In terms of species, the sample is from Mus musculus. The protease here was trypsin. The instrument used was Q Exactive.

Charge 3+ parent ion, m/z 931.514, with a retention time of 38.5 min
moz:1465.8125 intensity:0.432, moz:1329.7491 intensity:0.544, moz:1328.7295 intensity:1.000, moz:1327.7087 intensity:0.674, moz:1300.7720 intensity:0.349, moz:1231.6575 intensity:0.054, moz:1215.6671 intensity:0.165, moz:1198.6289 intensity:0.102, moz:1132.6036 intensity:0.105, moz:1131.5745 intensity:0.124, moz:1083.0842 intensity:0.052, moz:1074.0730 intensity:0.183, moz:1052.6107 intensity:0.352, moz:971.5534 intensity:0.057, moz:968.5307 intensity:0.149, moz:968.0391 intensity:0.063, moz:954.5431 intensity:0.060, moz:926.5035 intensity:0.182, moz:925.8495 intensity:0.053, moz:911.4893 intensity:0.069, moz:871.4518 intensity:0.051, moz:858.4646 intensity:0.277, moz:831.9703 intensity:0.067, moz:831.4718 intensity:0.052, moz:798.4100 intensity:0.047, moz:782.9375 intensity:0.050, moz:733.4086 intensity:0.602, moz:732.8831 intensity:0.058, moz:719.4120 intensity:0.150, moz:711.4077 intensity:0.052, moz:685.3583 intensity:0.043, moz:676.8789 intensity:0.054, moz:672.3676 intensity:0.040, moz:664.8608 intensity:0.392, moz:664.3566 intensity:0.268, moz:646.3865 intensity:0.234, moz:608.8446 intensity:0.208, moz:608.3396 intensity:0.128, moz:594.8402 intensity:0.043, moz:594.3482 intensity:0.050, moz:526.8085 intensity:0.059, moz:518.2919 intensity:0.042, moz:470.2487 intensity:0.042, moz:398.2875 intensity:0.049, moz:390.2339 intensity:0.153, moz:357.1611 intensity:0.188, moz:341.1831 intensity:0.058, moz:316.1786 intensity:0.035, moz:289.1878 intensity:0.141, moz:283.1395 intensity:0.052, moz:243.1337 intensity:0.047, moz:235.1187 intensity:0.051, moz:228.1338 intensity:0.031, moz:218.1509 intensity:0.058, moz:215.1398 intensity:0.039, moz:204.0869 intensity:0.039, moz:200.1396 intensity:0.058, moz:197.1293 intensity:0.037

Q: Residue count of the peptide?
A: Peptide length = 24 residues.

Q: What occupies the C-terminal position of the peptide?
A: Lysine, written K.

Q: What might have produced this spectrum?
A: LKRPIELSDYIHPVC(cam)LPDKQTAAK [99%]

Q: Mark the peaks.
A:
y12	1327.7087
b12^2+	733.4086
b12	1465.8125
y12^2+ 13C	664.8608
b9	1052.6107
y8	858.4646
y12^2+	664.3566
y6	646.3865
internal-PVC(cam)	357.1611
b18^2+	1074.0730
b10	1215.6671
y4	390.2339
y3	289.1878
b10^2+	608.3396
y10	1131.5745
b10-17	1198.6289
b15^2+	911.4893
b14^2+ 13C	831.9703
b16^2+	968.0391
b9^2+	526.8085
y2-18	200.1396
internal-PDK	341.1831
y13^2+	732.8831
y2	218.1509
y9	971.5534
b14^2+	831.4718
internal-HP	235.1187
b3	398.2875
internal-IE	243.1337
y5	518.2919
internal-IE-28	215.1398
internal-PV	197.1293

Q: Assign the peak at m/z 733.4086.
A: m/z 733.4086 is labelled b12^2+, which refers to the first 12 residues (LKRPIELSDYIH), charge 2+.

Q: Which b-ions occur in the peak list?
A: b3, b9, b10, b12, b14, b15, b16 and b18.

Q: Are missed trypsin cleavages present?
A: 2 found, after K2 and K19.